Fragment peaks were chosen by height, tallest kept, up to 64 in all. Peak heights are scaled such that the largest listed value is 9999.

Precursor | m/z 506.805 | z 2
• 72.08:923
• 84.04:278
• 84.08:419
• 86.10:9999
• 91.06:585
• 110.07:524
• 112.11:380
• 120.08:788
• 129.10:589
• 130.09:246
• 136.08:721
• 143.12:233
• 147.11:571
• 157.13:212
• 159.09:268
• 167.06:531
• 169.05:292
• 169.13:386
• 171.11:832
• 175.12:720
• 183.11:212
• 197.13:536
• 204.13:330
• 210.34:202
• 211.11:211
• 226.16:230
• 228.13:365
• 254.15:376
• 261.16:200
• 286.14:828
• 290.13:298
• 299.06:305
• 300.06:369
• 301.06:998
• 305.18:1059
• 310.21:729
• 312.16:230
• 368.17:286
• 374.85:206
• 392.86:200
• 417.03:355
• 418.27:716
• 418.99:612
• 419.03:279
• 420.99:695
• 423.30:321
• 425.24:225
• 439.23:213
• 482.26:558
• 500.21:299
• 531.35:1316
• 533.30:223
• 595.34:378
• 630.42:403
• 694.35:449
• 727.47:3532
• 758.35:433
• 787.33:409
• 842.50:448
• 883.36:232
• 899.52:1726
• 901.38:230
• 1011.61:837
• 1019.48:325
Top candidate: IGDPVLITGK, probability 0.99
Formula: C46H81N11O14; Calculated mass: 1011.5964 Da; Matched intensity: 64%; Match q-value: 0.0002; Taxon: Nitrososphaera viennensis; Residues whose order the peaks leave open: none
Identified fragments:
• 72.08:923 <immonium V>
• 84.04:278 <none>
• 84.08:419 <immonium K-NH3>
• 86.10:9999 <immonium L/I>
• 91.06:585 <none>
• 110.07:524 <none>
• 112.11:380 <none>
• 120.08:788 <none>
• 129.10:589 <y1-H2O+>
• 130.09:246 <y1-NH3+>
• 136.08:721 <none>
• 143.12:233 <a2+>
• 147.11:571 <y1+>
• 157.13:212 <none>
• 159.09:268 <none>
• 167.06:531 <none>
• 169.05:292 <none>
• 169.13:386 <internal-PV-CO>
• 171.11:832 <b2+>
• 175.12:720 <none>
• 183.11:212 <none>
• 197.13:536 <internal-PV>
• 204.13:330 <y2+>
• 210.34:202 <none>
• 211.11:211 <none>
• 226.16:230 <none>
• 228.13:365 <none>
• 254.15:376 <none>
• 261.16:200 <none>
• 286.14:828 <b3+>
• 290.13:298 <none>
• 299.06:305 <none>
• 300.06:369 <none>
• 301.06:998 <none>
• 305.18:1059 <y3+>
• 310.21:729 <internal-PVL>
• 312.16:230 <internal-DPV>
• 368.17:286 <none>
• 374.85:206 <none>
• 392.86:200 <none>
• 417.03:355 <none>
• 418.27:716 <y4+>
• 418.99:612 <none>
• 419.03:279 <none>
• 420.99:695 <none>
• 423.30:321 <internal-PVLI>
• 425.24:225 <internal-DPVL>
• 439.23:213 <none>
• 482.26:558 <b5+>
• 500.21:299 <none>
• 531.35:1316 <y5+>
• 533.30:223 <none>
• 595.34:378 <b6+>
• 630.42:403 <y6+>
• 694.35:449 <none>
• 727.47:3532 <y7+>
• 758.35:433 <none>
• 787.33:409 <none>
• 842.50:448 <y8+>
• 883.36:232 <none>
• 899.52:1726 <y9+>
• 901.38:230 <none>
• 1011.61:837 <none>
• 1019.48:325 <none>

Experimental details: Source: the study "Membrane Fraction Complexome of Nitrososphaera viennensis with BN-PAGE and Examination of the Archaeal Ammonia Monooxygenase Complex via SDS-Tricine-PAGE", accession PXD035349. organism=Nitrososphaera viennensis EN76. Sample conditions: strain: EN76; material: membrane fraction; medium: freshwater medium with ammonium chloride and pyruvate; setting: continuous bioreactor culture; extract: n-dodecyl-beta-D-maltoside solubilised membrane proteins, gel bands. Enzyme: trypsin. Instrument for these spectra: Q Exactive HF. Fragments with a clear isotope pattern were recalculated as singly charged ions.